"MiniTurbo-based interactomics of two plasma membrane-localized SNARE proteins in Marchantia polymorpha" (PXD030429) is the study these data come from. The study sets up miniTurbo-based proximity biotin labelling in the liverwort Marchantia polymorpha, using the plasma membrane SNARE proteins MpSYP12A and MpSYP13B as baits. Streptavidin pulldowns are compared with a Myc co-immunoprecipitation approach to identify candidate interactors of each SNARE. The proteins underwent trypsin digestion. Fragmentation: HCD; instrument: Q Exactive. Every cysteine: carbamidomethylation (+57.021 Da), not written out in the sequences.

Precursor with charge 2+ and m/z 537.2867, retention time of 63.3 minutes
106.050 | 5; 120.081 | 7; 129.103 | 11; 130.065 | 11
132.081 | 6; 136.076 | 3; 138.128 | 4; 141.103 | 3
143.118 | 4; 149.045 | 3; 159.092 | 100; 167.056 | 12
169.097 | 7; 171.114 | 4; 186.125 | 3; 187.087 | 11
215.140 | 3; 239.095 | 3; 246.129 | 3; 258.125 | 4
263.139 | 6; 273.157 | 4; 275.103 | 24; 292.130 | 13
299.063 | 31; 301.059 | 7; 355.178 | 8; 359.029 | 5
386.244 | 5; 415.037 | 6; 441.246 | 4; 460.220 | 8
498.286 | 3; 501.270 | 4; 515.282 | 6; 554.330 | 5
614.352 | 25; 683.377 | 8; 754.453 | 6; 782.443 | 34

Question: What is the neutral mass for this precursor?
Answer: Multiplying (m/z − 1.00728) by 2 gives a neutral mass of 1072.559 Da.

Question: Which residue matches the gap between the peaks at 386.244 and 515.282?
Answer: That is a gap of 129.038, so it matches glutamate (E) (residue mass 129.043).

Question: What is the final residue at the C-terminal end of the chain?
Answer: Serine, S.

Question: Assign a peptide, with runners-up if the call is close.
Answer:
1) SGKIEVPAWS - 0.99

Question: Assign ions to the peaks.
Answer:
106.05: y1
141.10: int(PA-CO)
159.09: Imm-W
169.10: int(PA)
186.13: int(GK)
258.13: int(AW)
273.16: b3
292.13: y2
355.18: int(PAW)
386.24: b4
460.22: y4
515.28: b5
614.35: b6
754.45: a8
782.44: b8

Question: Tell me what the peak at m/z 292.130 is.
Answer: At m/z 292.130 the ion is y2, which denotes the last 2 residues (WS), charge 1+.

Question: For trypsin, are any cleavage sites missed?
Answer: After K3; 1 in total.

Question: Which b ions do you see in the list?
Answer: b3, b4, b5, b6 and b8.